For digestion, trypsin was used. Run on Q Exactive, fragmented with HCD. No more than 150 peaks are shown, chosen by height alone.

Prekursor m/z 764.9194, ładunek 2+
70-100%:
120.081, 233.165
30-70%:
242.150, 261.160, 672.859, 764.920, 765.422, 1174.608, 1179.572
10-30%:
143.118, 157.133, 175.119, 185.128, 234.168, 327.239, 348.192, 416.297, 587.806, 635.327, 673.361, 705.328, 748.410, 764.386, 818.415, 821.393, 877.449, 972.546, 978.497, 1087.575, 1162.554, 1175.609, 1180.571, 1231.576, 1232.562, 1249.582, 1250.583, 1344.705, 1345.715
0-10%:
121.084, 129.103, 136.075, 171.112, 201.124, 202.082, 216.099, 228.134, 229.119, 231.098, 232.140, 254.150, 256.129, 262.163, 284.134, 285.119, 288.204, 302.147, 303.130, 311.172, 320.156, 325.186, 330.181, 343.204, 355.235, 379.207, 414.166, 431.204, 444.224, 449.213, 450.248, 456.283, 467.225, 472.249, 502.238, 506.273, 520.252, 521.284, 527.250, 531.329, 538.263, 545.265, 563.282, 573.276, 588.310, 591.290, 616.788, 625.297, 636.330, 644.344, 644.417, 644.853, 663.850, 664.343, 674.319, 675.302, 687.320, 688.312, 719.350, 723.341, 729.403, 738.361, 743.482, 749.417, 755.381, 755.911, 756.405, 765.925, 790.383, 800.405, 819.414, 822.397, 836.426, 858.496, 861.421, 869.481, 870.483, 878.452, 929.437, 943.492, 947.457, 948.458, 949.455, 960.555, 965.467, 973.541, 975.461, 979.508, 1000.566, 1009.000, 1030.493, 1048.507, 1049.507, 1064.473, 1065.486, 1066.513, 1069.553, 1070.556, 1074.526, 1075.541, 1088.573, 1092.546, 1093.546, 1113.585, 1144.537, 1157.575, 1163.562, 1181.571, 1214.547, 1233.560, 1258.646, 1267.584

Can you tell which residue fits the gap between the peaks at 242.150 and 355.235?
The observed gap, 113.085, agrees with the residue mass of leucine or isoleucine (L/I), 113.084.

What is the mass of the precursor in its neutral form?
In daltons, 1527.824, from (m/z − 1.00728) × 2.

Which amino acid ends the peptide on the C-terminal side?
Arginine, symbol R.

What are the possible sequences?
AIGLSDNDVLDKLR
Confidence: secure
Lower-ranked matches: none in contention

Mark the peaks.
157.133: a2+; 175.119: y1+; 185.128: b2+; 242.150: b3+; 288.204: y2+; 327.239: a4+; 355.235: b4+; 416.297: y3+; 456.283: int(VLDK); 531.329: y4+; 587.806: y10++; 588.310: y10++ isotope; 644.344: y11++; 644.417: y5+; 663.850: y12-H2O++; 664.343: y12-NH3++; 672.859: y12++; 673.361: y12++ isotope; 729.403: y13++; 743.482: y6+; 755.911: p-H2O++; 756.405: p-H2O++ isotope; 764.920: p++; 765.422: p++ isotope; 765.925: p++ 2nd isotope; 858.496: y7+; 972.546: y8+; 973.541: y8+ isotope; 1069.553: y9-H2O+; 1070.556: y9-H2O+ isotope; 1087.575: y9+; 1088.573: y9+ isotope; 1157.575: y10-NH3+; 1174.608: y10+; 1175.609: y10+ isotope; 1344.705: y12+; 1345.715: y12+ isotope

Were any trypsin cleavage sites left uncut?
It contains 1, located after K12.